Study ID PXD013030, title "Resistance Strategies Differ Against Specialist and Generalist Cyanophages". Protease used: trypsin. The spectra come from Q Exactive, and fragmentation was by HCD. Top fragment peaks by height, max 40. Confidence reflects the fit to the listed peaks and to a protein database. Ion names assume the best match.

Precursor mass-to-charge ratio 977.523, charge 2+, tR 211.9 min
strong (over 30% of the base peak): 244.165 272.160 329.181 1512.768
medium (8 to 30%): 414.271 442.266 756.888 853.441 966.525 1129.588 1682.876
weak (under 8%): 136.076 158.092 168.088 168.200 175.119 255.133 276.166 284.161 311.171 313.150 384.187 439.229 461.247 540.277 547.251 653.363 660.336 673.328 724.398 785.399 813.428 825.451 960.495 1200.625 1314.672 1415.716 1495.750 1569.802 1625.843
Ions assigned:
1512.768  y13
329.181  b3
272.160  b2
244.165  a2
1682.876  y15
756.888  y13++
442.266  b4
1129.588  y9
853.441  y7
966.525  y8
414.271  a4
1200.625  y10
724.398  y6
540.277  y4
1314.672  y11
384.187  PTNA internal
1495.750  y13-NH3
158.092  y1-NH3
1415.716  y12
439.229  y3
1625.843  y14
547.251  PTNAY internal
175.119  y1
653.363  y5
313.150  PTN internal
825.451  b8
311.171  b3-H2O
813.428  y14++
136.076  imm(Y)
660.336  PTNAYI internal
276.166  y2
Proposed peptide: [Carbamidomethyl]-TLGLPTNAYIEALTYTR
Confidence in the match: tentative
Lower-ranked matches: none in contention
Observed mass: 1953.031 Da